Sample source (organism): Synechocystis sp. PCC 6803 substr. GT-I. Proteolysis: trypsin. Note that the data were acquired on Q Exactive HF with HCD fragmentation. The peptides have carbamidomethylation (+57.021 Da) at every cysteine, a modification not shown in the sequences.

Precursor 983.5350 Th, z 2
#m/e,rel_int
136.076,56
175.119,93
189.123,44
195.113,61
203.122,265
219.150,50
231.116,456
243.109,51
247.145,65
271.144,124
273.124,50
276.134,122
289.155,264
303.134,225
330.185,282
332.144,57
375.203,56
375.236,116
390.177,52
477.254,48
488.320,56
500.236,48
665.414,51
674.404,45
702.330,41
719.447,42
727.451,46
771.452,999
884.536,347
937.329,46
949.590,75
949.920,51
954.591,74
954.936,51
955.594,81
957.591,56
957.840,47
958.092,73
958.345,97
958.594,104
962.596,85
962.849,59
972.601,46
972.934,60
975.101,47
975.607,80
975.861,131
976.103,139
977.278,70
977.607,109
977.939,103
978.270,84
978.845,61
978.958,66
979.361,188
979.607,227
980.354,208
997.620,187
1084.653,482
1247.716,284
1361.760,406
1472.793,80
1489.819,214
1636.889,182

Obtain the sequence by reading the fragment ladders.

The neutral mass is 1965.055 Da for the 2+ precursor at m/z 983.5350.

The y-ion series, read from the C-terminus, with a start of 19.018 (water plus a proton):
y1 175.119: +156.101 = R
y3 375.236: +200.117 = a gap that could be L/I + S, or T + V
y4 488.320: +113.084 = L/I
y5 674.404: +186.084 = W
y6 771.452: +97.048 = P
y7 884.536: +113.084 = L/I
y8 997.620: +113.084 = L/I
y9 1084.653: +87.033 = S
y10 1247.716: +163.063 = Y
y11 1361.760: +114.044 = N
y12 1489.819: +128.059 = Q
y13 1636.889: +147.070 = F
MH+ minus the last y ion: 329.17 = a stretch of undetermined residues

b ladder (N-terminus first), start = proton (1.007):
b2 231.116: +230.109 = a gap that could be E + T, or M + V
b3 330.185: +99.069 = V
b4 477.254: +147.069 = F

Partial sequence: [230.109]VFQNYSLLPWL[200.117]R. I and L are not distinguished.

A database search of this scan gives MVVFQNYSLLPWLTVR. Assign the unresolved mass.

MV accounts for the 230.109 gap (calc. 230.109).
TV accounts for the 200.117 gap (calc. 200.116).
Calculated mass 1965.055 Da; observed 1965.055 Da.

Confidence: 99%
Ion assignments: 136.076 immonium Y; 175.119 y1; 203.122 a2; 219.150 internal-VF-CO; 231.116 b2; 243.109 internal-QN; 247.145 internal-VF; 276.134 internal-FQ; 330.185 b3; 375.203 internal-VFQ; 375.236 y3; 390.177 internal-FQN; 477.254 b4; 488.320 y4; 674.404 y5; 702.330 b6-NH3; 771.452 y6; 884.536 y7; 979.607 y8-H2O; 997.620 y8; 1084.653 y9; 1247.716 y10; 1361.760 y11; 1472.793 y12-NH3; 1489.819 y12; 1636.889 y13